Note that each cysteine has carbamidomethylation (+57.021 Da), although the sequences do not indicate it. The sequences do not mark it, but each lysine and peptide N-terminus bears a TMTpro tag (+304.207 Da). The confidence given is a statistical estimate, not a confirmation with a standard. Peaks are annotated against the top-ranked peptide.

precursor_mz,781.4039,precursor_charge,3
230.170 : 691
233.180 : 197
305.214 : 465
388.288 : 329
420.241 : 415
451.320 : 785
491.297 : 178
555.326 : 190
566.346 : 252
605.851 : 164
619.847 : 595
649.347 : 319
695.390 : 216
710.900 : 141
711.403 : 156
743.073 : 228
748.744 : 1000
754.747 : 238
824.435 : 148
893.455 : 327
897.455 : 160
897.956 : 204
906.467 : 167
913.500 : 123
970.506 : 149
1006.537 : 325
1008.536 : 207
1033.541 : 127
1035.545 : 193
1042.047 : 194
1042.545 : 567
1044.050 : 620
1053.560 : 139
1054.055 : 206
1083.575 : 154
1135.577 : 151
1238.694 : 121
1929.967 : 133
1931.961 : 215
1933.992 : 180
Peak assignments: 305.214 = intact tag, 420.241 = b1, 451.320 = y1, 491.297 = b3^2, 555.326 = b4^2, 566.346 = y2, 619.847 = b5^2, 695.390 = y3, 710.900 = b7-H3PO4^2, 711.403 = b7-H3PO4^2 13C, 748.744 = prec-H3PO4^3, 824.435 = y4, 893.455 = y5-H3PO4, 897.455 = b10-H3PO4^2, 897.956 = b10-H3PO4^2 13C, 1006.537 = y6-H3PO4, 1135.577 = y7-H3PO4, 1238.694 = b5
Best hit: DKEQELS[Phospho]EEDK - 0.99
PTMs: phosphorylation on S7
Calculated mass: 2341.1872 Da
Intensity explained: 51%
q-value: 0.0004
Protein: 26S proteasome non-ATPase regulatory subunit 2 (PSMD2, Q13200)
Protein positions: 40-50
Protein's organism: Homo sapiens
Observed mass: 2341.190 Da

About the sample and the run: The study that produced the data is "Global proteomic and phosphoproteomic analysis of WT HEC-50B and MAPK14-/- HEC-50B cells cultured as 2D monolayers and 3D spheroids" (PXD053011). Sample organism: Homo sapiens. Sample conditions: strain: HEC-50B; material: cells; time: 12 days culture; extract: phosphopeptides (Fe-NTA enrichment); mixed conditions: wild type and MAPK14 knockout, 2D monolayer and 3D spheroid; fraction: 2. Proteolytic enzyme: trypsin. MS2 spectra: HCD, acquired on Orbitrap Exploris 480.